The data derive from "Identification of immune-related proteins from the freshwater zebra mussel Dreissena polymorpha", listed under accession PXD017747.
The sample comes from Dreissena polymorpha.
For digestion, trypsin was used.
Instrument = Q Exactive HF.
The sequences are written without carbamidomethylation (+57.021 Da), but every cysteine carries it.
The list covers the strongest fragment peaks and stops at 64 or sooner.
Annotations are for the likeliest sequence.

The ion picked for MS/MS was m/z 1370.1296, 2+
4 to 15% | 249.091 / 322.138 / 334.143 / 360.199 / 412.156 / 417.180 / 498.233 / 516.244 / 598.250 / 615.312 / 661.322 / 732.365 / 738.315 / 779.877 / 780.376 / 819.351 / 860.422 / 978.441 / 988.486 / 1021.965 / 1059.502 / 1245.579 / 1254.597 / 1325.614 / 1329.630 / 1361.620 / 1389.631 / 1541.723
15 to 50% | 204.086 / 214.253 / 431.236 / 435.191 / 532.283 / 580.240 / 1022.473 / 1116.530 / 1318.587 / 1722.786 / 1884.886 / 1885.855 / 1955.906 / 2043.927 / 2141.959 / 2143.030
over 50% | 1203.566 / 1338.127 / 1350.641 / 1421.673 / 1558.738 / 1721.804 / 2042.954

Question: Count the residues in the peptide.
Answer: The peptide has 25 residues.

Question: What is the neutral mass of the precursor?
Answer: In daltons, 2738.245, from (m/z − 1.00728) × 2.

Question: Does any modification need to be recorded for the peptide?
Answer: Yes; oxidation on M3.

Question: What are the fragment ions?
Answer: 360.20 -> y3+, 431.24 -> y4+, 532.28 -> y5+, 661.32 -> y6+, 732.37 -> y7+, 860.42 -> y8+, 988.49 -> y9+, 1059.50 -> y10+, 1116.53 -> y11+, 1203.57 -> y12+, 1350.64 -> y13+, 1421.67 -> y14+, 1558.74 -> y15+, 779.88 -> y15++, 1721.80 -> y16+, 1884.89 -> y17+, 1955.91 -> y18+, 978.44 -> y18++, 2042.95 -> y19+, 1021.97 -> y19++, 2141.96 -> y20+, 334.14 -> b3+, 435.19 -> b4+, 598.25 -> b5+, 1318.59 -> b11+, 1389.63 -> b12+, 1541.72 -> y15-NH3+, 417.18 -> b4-H2O+, 580.24 -> b5-H2O+, 1325.61 -> b12-CH4SO+, 1338.13 -> prec-CH4SO++, 1361.62 -> prec-NH3++, 249.09 -> internal M[+15.9949]T, 322.14 -> internal SAY, 412.16 -> internal M[+15.9949]TY, 780.38 -> y15++ 13C, 1022.47 -> y19++ 13C

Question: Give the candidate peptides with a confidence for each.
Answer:
1. SVM[+15.9949]TYVSAYYHAFSGAQQAETAANR - very strong

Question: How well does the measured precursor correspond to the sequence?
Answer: Compared with the calculated m/z (1370.1270), the error amounts to +1.9 ppm.

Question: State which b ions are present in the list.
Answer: b3, b4, b5, b11 and b12.

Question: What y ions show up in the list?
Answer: y3, y4, y5, y6, y7, y8, y9, y10, y11, y12, y13, y14, y15, y16, y17, y18, y19 and y20.

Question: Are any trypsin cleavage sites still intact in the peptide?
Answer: No missed cleavages.